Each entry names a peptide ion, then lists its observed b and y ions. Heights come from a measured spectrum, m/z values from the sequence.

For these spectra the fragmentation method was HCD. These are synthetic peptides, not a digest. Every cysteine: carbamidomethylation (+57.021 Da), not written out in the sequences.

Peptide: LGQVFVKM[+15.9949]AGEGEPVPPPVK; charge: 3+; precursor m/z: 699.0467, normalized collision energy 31
[147.113, 34] [y1] [171.113, 43] [b2] [269.173, 74] [y5²⁺]
[299.171, 252] [b3] [343.234, 62] [y3] [367.234, 99] [y7²⁺]
[398.240, 61] [b4] [440.287, 178] [y4] [537.340, 1000] [y5]
[545.308, 41] [b5] [617.318, 7] [b12²⁺] [636.408, 26] [y6]
[644.377, 45] [b6] [726.382, 54] [y14²⁺] [733.461, 271] [y7]
[775.916, 21] [y15²⁺] [849.450, 58] [y16²⁺] [862.503, 10] [y8]
[898.984, 23] [y17²⁺] [919.525, 68] [y9] [990.544, 10] [b9]
[991.524, 36] [y19²⁺] [1047.566, 6] [b10] [1048.567, 17] [y10]
[1105.589, 25] [y11] [1176.608, 30] [b11] [1176.626, 30] [y12]
[1233.630, 8] [b12] [1362.672, 33] [b13]

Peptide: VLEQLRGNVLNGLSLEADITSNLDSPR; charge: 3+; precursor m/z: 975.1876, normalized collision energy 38
[175.119, 706] [y1] [213.160, 209] [b2] [272.172, 353] [y2]
[342.202, 52] [b3] [359.204, 1000] [y3] [455.759, 77] [b8²⁺]
[474.231, 143] [y4] [505.293, 92] [b9²⁺] [701.358, 89] [y6]
[739.446, 80] [b6] [788.390, 371] [y7] [889.437, 529] [y8]
[910.510, 313] [b8] [1002.521, 307] [y9] [1009.579, 280] [b9]
[1117.548, 305] [y10] [1122.663, 168] [b10] [1188.585, 333] [y11]
[1317.628, 216] [y12] [1517.744, 92] [y14]

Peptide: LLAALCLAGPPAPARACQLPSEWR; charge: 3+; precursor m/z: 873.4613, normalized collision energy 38
[175.119, 733] [y1] [227.175, 1000] [b2] [298.213, 793] [b3]
[361.198, 951] [y2] [369.250, 465] [b4] [458.238, 206] [y7²⁺]
[482.334, 65] [b5] [642.364, 77] [b6] [674.326, 283] [y5]
[735.867, 116] [y12²⁺] [787.410, 105] [y6] [819.912, 146] [y14²⁺]
[868.438, 775] [y15²⁺] [896.949, 853] [y16²⁺] [932.468, 762] [y17²⁺]
[989.010, 385] [y18²⁺] [1069.025, 554] [y19²⁺] [1075.499, 127] [y8]
[1125.567, 237] [y20²⁺] [1146.536, 90] [y9] [1161.086, 96] [y21²⁺]
[1196.604, 163] [y22²⁺]

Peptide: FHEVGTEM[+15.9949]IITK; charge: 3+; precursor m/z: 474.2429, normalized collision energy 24
[147.113, 898] [y1] [248.160, 1000] [y2] [311.186, 650] [y5²⁺]
[361.245, 924] [y3] [414.177, 422] [b3] [474.200, 614] [b8²⁺]
[474.329, 813] [y4] [621.364, 842] [y5] [671.315, 534] [b6]
[750.407, 617] [y6] [947.393, 566] [b8]

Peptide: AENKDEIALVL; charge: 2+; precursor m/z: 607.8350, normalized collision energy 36
[132.102, 165] [y1] [201.087, 95] [b2] [231.170, 417] [y2]
[315.130, 44] [b3] [344.151, 28] [b6²⁺] [400.693, 53] [b7²⁺]
[436.211, 33] [b8²⁺] [443.225, 91] [b4] [542.288, 50] [b10²⁺]
[558.252, 205] [b5] [687.294, 437] [b6] [800.378, 469] [b7]
[871.416, 1000] [b8] [984.500, 325] [b9] [1083.568, 11] [b10]

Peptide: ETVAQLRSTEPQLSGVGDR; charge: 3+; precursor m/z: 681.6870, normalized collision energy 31
[175.119, 210] [y1] [231.098, 182] [b2] [290.146, 12] [y2]
[295.648, 15] [y6²⁺] [330.166, 61] [b3] [347.167, 139] [y3]
[401.203, 40] [b4] [446.236, 79] [y4] [464.746, 754] [y9²⁺]
[503.257, 396] [y5] [529.262, 46] [b5] [529.267, 46] [y10²⁺]
[579.791, 18] [y11²⁺] [590.289, 1000] [y6] [606.815, 15] [b11²⁺]
[642.346, 17] [b6] [670.844, 29] [b12²⁺] [701.358, 187] [y13²⁺]
[703.373, 663] [y7] [757.900, 223] [y14²⁺] [798.447, 27] [b7]
[821.929, 256] [y15²⁺] [831.432, 162] [y8] [848.947, 91] [b16²⁺]
[857.448, 670] [y16²⁺] [885.479, 75] [b8] [906.982, 384] [y17²⁺]
[928.485, 372] [y9] [957.506, 32] [y18²⁺] [986.527, 48] [b9]
[1115.569, 354] [b10] [1340.680, 36] [b12]

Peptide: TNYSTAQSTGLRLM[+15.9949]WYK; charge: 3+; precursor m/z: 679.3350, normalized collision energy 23
[147.113, 50] [y1] [216.098, 438] [b2] [310.176, 14] [y2]
[379.161, 106] [b3] [466.193, 22] [b4] [541.794, 12] [y8²⁺]
[635.834, 66] [y10²⁺] [699.864, 130] [y11²⁺] [735.382, 272] [y12²⁺]
[785.906, 493] [y13²⁺] [829.422, 820] [y14²⁺] [863.914, 14] [b15²⁺]
[910.954, 1000] [y15²⁺] [967.975, 40] [y16²⁺]

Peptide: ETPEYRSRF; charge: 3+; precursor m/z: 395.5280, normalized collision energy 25
[166.086, 2] [y1] [231.098, 13] [b2] [283.164, 5] [y4²⁺]
[322.187, 1] [y2] [364.696, 119] [y5²⁺] [409.219, 4] [y3]
[429.217, 122] [y6²⁺] [477.743, 1000] [y7²⁺] [528.267, 21] [y8²⁺]

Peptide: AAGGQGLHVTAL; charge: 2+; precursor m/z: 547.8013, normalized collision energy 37
[132.102, 562] [y1] [143.081, 1000] [b2] [200.103, 172] [b3]
[203.139, 374] [y2] [257.124, 71] [b4] [304.187, 47] [y3]
[346.677, 28] [b8²⁺] [540.314, 282] [y5] [555.289, 24] [b7]
[653.398, 27] [y6] [692.347, 229] [b8] [710.420, 161] [y7]
[791.416, 95] [b9] [838.478, 21] [y8] [892.464, 157] [b10]
[895.500, 78] [y9] [952.521, 371] [y10] [963.501, 48] [b11]
[1023.558, 51] [y11]

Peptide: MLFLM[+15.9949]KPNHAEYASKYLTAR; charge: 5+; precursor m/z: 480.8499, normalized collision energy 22
[230.648, 54] [y4²⁺] [245.132, 880] [b2] [312.179, 288] [y5²⁺]
[347.204, 414] [y3] [392.200, 73] [b3] [400.540, 62] [b10³⁺]
[419.743, 75] [y7²⁺] [424.891, 53] [y11³⁺] [443.555, 137] [b11³⁺]
[460.288, 406] [y4] [505.284, 66] [b4] [536.793, 378] [y9²⁺]
[540.943, 430] [y14³⁺] [564.788, 145] [b9²⁺] [583.641, 140] [y15³⁺]
[601.314, 319] [y10²⁺] [623.351, 343] [y5] [632.653, 466] [y16³⁺]
[636.833, 149] [y11²⁺] [670.347, 1000] [y17³⁺] [719.370, 198] [y18³⁺]

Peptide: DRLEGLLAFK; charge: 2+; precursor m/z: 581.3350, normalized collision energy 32
[147.113, 806] [y1] [272.135, 61] [b2] [286.145, 4] [b5²⁺]
[294.181, 899] [y2] [342.687, 49] [b6²⁺] [365.218, 348] [y3]
[399.229, 112] [b7²⁺] [434.748, 55] [b8²⁺] [445.771, 3] [y8²⁺]
[478.302, 88] [y4] [508.282, 3] [b9²⁺] [514.262, 127] [b4]
[523.821, 614] [y9²⁺] [571.283, 87] [b5] [591.386, 11] [y5]
[648.408, 73] [y6] [684.367, 505] [b6] [777.451, 37] [y7]
[797.452, 583] [b7] [868.489, 1000] [b8] [890.535, 58] [y8]
[1015.557, 318] [b9]

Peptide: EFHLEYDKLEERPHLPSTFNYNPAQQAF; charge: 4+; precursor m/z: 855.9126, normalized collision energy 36
[166.086, 907] [y1] [237.123, 333] [y2] [365.182, 83] [y3]
[414.177, 1000] [b3] [527.261, 244] [b4] [646.323, 65] [b15³⁺]
[656.304, 287] [b5] [661.330, 142] [y6] [707.685, 59] [b17³⁺]
[741.367, 100] [b18³⁺] [775.373, 182] [y7] [795.383, 61] [b12²⁺]
[828.405, 486] [b20³⁺] [868.094, 58] [y22³⁺] [882.759, 145] [b21³⁺]
[912.439, 273] [b14²⁺] [920.773, 64] [b22³⁺] [934.394, 222] [b7]
[938.437, 71] [y8] [965.463, 45] [y24³⁺] [968.981, 525] [b15²⁺]
[1061.024, 92] [b17²⁺] [1062.489, 35] [b8] [1111.547, 82] [b18²⁺]
[1175.573, 69] [b9] [1185.082, 109] [b19²⁺] [1242.103, 334] [b20²⁺]
[1304.616, 85] [b10] [1323.635, 127] [b21²⁺] [1380.656, 138] [b22²⁺]
[1589.759, 54] [b12]